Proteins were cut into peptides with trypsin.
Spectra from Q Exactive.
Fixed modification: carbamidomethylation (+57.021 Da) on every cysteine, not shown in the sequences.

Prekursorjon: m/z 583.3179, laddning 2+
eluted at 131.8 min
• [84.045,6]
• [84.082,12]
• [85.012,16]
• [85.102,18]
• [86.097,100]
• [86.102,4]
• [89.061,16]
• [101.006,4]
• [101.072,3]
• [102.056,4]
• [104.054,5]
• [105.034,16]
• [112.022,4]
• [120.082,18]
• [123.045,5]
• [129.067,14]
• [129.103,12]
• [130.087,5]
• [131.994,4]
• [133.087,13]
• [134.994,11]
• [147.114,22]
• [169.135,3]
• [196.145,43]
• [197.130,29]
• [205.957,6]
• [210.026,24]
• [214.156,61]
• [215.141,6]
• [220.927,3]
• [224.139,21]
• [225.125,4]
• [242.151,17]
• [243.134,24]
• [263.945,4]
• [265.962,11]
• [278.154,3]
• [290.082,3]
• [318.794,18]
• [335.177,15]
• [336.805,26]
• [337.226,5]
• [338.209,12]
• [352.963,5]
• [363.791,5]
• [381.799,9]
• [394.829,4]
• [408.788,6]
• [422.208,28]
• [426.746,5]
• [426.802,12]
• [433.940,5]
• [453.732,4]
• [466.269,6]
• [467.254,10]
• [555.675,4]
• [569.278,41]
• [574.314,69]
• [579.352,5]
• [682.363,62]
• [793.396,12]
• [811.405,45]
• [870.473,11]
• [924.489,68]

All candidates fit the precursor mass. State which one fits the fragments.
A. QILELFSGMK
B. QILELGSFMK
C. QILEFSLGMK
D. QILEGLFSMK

Selected: A, QILELFSGMK. Compare the matched b and y ions: 9 for A, 7 for B, 7 for C and 6 for D.

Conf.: 0.99
Peak assignments: imm(L/I) at 86.10, precursor-H2O++ at 574.31, y8+ at 924.49, y6+ at 682.36, a2+ at 214.16, y7+ at 811.41, y5+ at 569.28, y4+ at 422.21, internal LE at 243.13, y1+ at 147.11, b2-H2O+ at 224.14, imm(F) at 120.08, b2+ at 242.15, y3+ at 335.18, y1-H2O+ at 129.10, y7-H2O+ at 793.40, imm(K-NH3) at 84.08, b3-NH3+ at 338.21, b8-H2O+ at 870.47, b4-NH3+ at 467.25, imm(E-H2O) at 84.05, internal LE-CO at 215.14, b4-H2O+ at 466.27, y1-NH3+ at 130.09, b5-H2O+ at 579.35, b3-H2O+ at 337.23, imm(M) at 104.05, imm(E) at 102.06, b2-NH3+ at 225.13, y2+ at 278.15, a1+ at 101.07